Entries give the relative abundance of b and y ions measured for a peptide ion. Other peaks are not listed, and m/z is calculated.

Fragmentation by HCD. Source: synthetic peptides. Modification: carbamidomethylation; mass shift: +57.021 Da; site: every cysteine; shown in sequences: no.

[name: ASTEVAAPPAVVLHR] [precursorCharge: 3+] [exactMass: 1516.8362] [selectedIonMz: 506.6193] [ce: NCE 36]
159.076		5 (b2)
175.119		14 (y1)
260.124		2 (b3)
312.178		6 (y2)
347.722		1 (y6(2+))
389.167		3 (b4)
396.248		35 (y7(2+))
425.262		15 (y3)
444.774		100 (y8(2+))
480.293		2 (y9(2+))
524.330		22 (y4)
623.399		18 (y5)
630.309		2 (b7)
694.436		19 (y6)
791.489		61 (y7)
888.541		30 (y8)
959.578		5 (y9)
1030.616		5 (y10)

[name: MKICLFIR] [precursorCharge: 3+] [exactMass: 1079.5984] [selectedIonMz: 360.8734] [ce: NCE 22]
175.119		11 (y1)
218.139		9 (y3(2+))
260.143		2 (b2)
267.132		4 (b4(2+))
274.681		2 (y4(2+))
288.203		56 (y2)
323.674		2 (b5(2+))
354.697		2 (y5(2+))
373.227		2 (b3)
411.239		5 (y6(2+))
435.271		90 (y3)
475.286		100 (y7(2+))
533.257		15 (b4)
548.355		17 (y4)
646.341		8 (b5)
708.386		15 (y5)
821.470		7 (y6)

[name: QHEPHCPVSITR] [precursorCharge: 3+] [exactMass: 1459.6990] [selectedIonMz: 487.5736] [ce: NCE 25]
175.119		4 (y1)
266.125		4 (b2)
276.167		1 (y2)
315.143		6 (b5(2+))
336.706		30 (y6(2+))
389.251		2 (y3)
395.167		20 (b3)
416.721		29 (y7(2+))
476.283		34 (y4)
485.250		14 (y8(2+))
533.777		38 (y9(2+))
575.351		6 (y5)
598.298		8 (y10(2+))
629.279		5 (b5)
666.828		5 (y11(2+))
672.404		100 (y6)
789.310		9 (b6)
832.435		14 (y7)

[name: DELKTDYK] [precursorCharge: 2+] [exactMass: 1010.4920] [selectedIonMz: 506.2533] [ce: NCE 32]
147.113		26 (y1)
245.077		43 (b2)
310.176		100 (y2)
358.161		6 (b3)
384.219		12 (y6(2+))
425.203		5 (y3)
448.740		4 (y7(2+))
486.256		2 (b4)
526.251		20 (y4)
587.304		10 (b5)
654.346		28 (y5)
702.330		46 (b6)
767.430		24 (y6)
865.394		3 (b7)

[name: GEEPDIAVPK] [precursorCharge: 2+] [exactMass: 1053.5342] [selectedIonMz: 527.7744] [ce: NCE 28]
147.113		3 (y1)
187.071		100 (b2)
244.166		73 (y2)
316.114		20 (b3)
343.234		11 (y3)
370.221		51 (y7(2+))
414.271		15 (y4)
434.742		2 (y8(2+))
527.355		7 (y5)
642.382		6 (y6)
712.315		2 (b7)
739.435		89 (y7)
811.383		6 (b8)
868.477		18 (y8)

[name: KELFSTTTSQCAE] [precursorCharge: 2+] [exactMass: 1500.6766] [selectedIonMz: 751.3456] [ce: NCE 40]
148.060		100 (y1)
219.098		78 (y2)
258.145		34 (b2)
371.229		35 (b3)
379.128		31 (y3)
404.216		1 (b7(2+))
507.187		2 (y4)
518.297		29 (b4)
605.329		15 (b5)
706.377		16 (b6)
807.425		16 (b7)
908.472		11 (b8)
995.504		6 (b9)
1123.563		4 (b10)